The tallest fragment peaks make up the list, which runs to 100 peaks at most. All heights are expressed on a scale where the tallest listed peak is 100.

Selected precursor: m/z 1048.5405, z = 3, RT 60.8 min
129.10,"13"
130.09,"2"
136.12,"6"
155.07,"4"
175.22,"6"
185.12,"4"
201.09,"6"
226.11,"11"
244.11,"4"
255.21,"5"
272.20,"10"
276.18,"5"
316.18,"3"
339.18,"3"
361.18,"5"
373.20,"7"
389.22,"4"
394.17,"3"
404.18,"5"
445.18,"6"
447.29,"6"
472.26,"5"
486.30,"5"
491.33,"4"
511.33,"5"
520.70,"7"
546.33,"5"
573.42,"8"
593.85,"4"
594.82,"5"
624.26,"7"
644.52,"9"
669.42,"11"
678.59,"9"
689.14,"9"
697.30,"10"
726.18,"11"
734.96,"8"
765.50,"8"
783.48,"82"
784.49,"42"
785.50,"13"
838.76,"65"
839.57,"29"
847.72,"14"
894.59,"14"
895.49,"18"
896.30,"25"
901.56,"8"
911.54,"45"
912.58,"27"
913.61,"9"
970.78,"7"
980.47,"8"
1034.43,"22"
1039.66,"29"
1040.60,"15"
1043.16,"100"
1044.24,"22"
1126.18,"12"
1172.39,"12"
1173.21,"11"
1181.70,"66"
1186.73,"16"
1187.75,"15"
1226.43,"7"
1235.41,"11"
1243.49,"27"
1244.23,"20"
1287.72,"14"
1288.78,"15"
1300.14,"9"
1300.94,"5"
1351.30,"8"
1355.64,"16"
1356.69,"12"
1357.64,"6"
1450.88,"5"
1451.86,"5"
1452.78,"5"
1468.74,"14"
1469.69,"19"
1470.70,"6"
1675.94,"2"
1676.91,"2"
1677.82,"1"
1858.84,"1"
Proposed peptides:
1. SNNETLPDRQAELPGAYTFKQPLSLTPR, almost certain
Modifications: none
Monoisotopic mass: 3142.6047 Da
Precursor mass error: -1.6 ppm
Matched intensity: 48%
Cleavages seen: 17 of 27
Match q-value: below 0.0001
Organism: Mus musculus
Order not shown by the fragments: S1-N3, P7-E12, P14-A16, P22-L23
Annotation:
m/z 136.12: Imm-Y
m/z 175.22: y1
m/z 185.12: b2-NH3
m/z 255.21: y2-NH3
m/z 272.20: y2
m/z 316.18: b3
m/z 373.20: y3
m/z 445.18: b4
m/z 486.30: y4
m/z 546.33: b5
m/z 573.42: y5
m/z 593.85: y10(2+)
m/z 644.52: y11(2+)
m/z 669.42: y6-NH3
m/z 678.59: b12(2+)
m/z 734.96: b13(2+)
m/z 765.50: y7-H2O
m/z 783.48: y7
m/z 784.49: y7 iso1
m/z 838.76: y15(2+)
m/z 847.72: b16(2+)
m/z 895.49: y16(2+)
m/z 911.54: y8
m/z 912.58: y8 iso1
m/z 1039.66: y9
m/z 1040.60: y9 iso1
m/z 1186.73: y10
m/z 1243.49: y22(2+)
m/z 1287.72: y11
m/z 1300.14: y23(2+)
m/z 1355.64: b12
m/z 1356.69: b12 iso1
m/z 1450.88: y12
m/z 1451.86: y12 iso1
m/z 1468.74: b13
m/z 1675.94: y15
m/z 1676.91: y15 iso1

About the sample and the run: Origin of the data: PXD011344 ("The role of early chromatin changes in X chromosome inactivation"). The sample derives from Mus musculus. Conditions of this sample: strain: TX1072 female embryonic stem cell line or derived clone; material: embryonic stem cell nuclear extract; extract: anti-FLAG immunoprecipitation, on-bead digest. Protein cleavage by trypsin. Peptides were fragmented with HCD and the spectra were recorded on Orbitrap Fusion. Fragment masses are of low resolution, good to about 0.5 m/z.